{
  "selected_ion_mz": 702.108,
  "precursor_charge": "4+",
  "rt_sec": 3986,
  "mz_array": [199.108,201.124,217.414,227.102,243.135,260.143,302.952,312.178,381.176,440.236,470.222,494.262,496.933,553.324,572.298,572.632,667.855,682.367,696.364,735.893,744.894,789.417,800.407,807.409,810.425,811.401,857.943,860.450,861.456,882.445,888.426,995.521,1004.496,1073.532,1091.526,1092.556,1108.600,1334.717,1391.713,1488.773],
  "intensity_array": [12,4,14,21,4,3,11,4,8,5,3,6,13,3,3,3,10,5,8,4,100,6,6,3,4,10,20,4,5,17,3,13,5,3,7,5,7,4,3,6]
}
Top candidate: MKISSLEASGSPEPGPELLAEELQHR, 0.99
Elemental formula: C120H197N33O42S; Theoretical neutral mass: 2804.4015 Da; Intensity explained: 87%; Taxon: Homo sapiens
Fragment annotation:
y_13++ 744.894
int(PE) 227.102
y_15++ 857.943
y_7+ 882.445
y_8+ 995.521
y_13+++ 496.933
int(PE-CO) 199.108
y_6+ 811.401
y_11++ 667.855
y_12++ 696.364
int(PEPG) 381.176
b_11+ 1091.526
y_9+ 1108.600
b_7+ 789.417
y_13+ 1488.773
int(PGPEL) 494.262
y_14-H2O++ 800.407
y_3+ 440.236
b_10+ 1004.496
y_5+ 682.367
y_11+ 1334.717
int(LE) 243.135
int(IS) 201.124
b_8+ 860.450
y_13-H2O++ 735.893
y_2+ 312.178
y_15+++ 13C 572.632
y_20++ 1073.532
y_12+ 1391.713
b_2+ 260.143
y_4+ 553.324
y_15+++ 572.298

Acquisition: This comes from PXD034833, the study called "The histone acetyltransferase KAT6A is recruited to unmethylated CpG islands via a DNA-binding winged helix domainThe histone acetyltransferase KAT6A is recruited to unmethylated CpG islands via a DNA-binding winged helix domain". The sample was sourced from Homo sapiens. Experimental condition: strain: HEK293; material: cells; extract: FLAG immunoprecipitation. The digestion used trypsin. Instrument = Q Exactive HF; fragmentation = HCD.